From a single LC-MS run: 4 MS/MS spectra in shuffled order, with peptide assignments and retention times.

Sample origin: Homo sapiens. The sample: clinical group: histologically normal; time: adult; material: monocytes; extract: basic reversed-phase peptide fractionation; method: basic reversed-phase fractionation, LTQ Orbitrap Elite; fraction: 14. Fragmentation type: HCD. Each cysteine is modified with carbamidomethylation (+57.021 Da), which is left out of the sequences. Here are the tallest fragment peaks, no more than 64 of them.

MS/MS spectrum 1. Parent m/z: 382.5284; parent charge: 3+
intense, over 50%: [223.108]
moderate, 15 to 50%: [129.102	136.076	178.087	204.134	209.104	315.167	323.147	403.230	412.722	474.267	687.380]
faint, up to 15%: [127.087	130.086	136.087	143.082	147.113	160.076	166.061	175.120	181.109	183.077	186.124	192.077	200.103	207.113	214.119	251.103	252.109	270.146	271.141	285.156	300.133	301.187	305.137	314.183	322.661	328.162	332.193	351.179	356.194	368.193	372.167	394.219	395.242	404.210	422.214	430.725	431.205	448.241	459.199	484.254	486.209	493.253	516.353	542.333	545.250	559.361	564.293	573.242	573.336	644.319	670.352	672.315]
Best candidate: SYAHNVAAQGK 99%
Annotated peaks: 129.102 [y1-H2O]; 130.086 [y1-NH3]; 136.076 [Y immonium]; 143.082 [int. AA]; 147.113 [y1]; 181.109 [int. AH-CO]; 186.124 [y2-H2O]; 200.103 [int. AQ]; 204.134 [y2]; 209.104 [int. AH]; 214.119 [int. NV]; 223.108 [a2]; 251.103 [b2]; 252.109 [int. HN]; 271.141 [int. AAQ]; 285.156 [int. NVA]; 314.183 [y3-H2O]; 315.167 [y3-NH3]; 323.147 [int. AHN]; 328.162 [int. AAQG]; 332.193 [y3]; 351.179 [int. HNV]; 356.194 [int. NVAA]; 372.167 [int. YAH]; 403.230 [y4]; 404.210 [y8-NH3²⁺]; 412.722 [y8²⁺]; 422.214 [int. AHNV]; 431.205 [a4]; 448.241 [y9²⁺]; 459.199 [b4]; 474.267 [y5]; 486.209 [int. YAHN]; 545.250 [a5]; 573.242 [b5]; 573.336 [y6]; 644.319 [a6]; 670.352 [y7-NH3]; 672.315 [b6]; 687.380 [y7]
Retention time: 11.1 min

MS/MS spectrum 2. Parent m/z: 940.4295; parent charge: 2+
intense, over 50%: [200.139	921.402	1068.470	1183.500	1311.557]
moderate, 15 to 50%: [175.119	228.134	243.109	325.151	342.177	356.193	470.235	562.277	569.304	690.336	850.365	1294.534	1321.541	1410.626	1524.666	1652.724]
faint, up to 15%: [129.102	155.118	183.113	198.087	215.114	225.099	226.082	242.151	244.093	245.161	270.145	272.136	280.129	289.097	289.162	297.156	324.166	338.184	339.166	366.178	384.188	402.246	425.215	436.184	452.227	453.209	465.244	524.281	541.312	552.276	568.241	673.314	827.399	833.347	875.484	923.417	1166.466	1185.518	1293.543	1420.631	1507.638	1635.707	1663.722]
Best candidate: NIQNVQDFACQCLNR 99%
Annotated peaks: 175.119 [y1]; 200.139 [a2]; 215.114 [int. QN-CO]; 228.134 [b2]; 242.151 [int. IQ]; 243.109 [int. QN]; 244.093 [int. QD]; 272.136 [y2-NH3]; 289.097 [int. CQ]; 289.162 [y2]; 338.184 [b3-H2O]; 339.166 [b3-NH3]; 342.177 [int. QNV]; 356.193 [b3]; 402.246 [y3]; 452.227 [b4-H2O]; 453.209 [b4-NH3]; 470.235 [b4]; 541.312 [a5]; 552.276 [b5-NH3]; 562.277 [y4]; 569.304 [b5]; 673.314 [y5-NH3]; 690.336 [y5]; 850.365 [y6]; 921.402 [y7]; 1068.470 [y8]; 1166.466 [y9-NH3]; 1183.500 [y9]; 1293.543 [y10-H2O]; 1294.534 [y10-NH3]; 1311.557 [y10]; 1410.626 [y11]; 1507.638 [y12-NH3]; 1524.666 [y12]; 1635.707 [y13-NH3]; 1652.724 [y13]
Retention time: 48.8 min

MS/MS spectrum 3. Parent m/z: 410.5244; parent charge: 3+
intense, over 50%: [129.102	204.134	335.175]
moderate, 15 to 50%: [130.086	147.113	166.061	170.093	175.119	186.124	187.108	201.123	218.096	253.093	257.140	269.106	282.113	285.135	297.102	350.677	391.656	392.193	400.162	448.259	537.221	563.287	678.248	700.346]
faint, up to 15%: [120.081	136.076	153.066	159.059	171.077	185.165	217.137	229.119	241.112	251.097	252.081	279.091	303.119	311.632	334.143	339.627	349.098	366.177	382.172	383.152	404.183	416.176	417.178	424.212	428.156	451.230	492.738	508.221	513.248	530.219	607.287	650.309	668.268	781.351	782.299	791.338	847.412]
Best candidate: NMHFHDIMGK 99%
Annotated peaks: 120.081 [F immonium]; 129.102 [y1-H2O]; 130.086 [y1-NH3]; 147.113 [y1]; 186.124 [y2-H2O]; 187.108 [y2-NH3]; 204.134 [y2]; 218.096 [a2]; 334.143 [b5²⁺]; 335.175 [y3]; 350.677 [y6²⁺]; 366.177 [int. HDI]; 383.152 [b3]; 391.656 [b6²⁺]; 400.162 [int. FHD]; 416.176 [int. MHF]; 417.178 [int. DIMG]; 424.212 [y7²⁺]; 448.259 [y4]; 492.738 [y8²⁺]; 513.248 [int. FHDI]; 530.219 [b4]; 537.221 [int. HFHD]; 563.287 [y5]; 700.346 [y6]; 782.299 [b6]; 847.412 [y7]
Retention time: 24.5 min

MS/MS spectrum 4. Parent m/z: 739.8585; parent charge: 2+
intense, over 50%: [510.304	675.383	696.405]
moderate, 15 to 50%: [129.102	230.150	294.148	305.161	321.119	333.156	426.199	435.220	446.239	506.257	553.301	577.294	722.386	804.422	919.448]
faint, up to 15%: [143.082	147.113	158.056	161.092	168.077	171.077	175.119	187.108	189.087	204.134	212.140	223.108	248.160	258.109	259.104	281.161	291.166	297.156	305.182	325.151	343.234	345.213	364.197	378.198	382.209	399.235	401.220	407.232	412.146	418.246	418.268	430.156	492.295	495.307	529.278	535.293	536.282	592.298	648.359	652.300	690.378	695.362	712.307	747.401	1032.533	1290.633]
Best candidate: STSGNLN[Deamidated]GGIAAGSSGK 99%
Annotated peaks: 129.102 [y1-H2O]; 147.113 [y1]; 161.092 [a2]; 171.077 [b2-H2O]; 187.108 [y2-NH3]; 189.087 [b2]; 204.134 [y2]; 258.109 [b3-H2O]; 259.104 [int. SGN]; 291.166 [y3]; 378.198 [y4]; 430.156 [b5-NH3]; 435.220 [y5]; 506.257 [y6]; 577.294 [y7]; 690.378 [y8]; 747.401 [y9]; 804.422 [y10]; 919.448 [y11]; 1032.533 [y12]; 1290.633 [y15]
Retention time: 18.8 min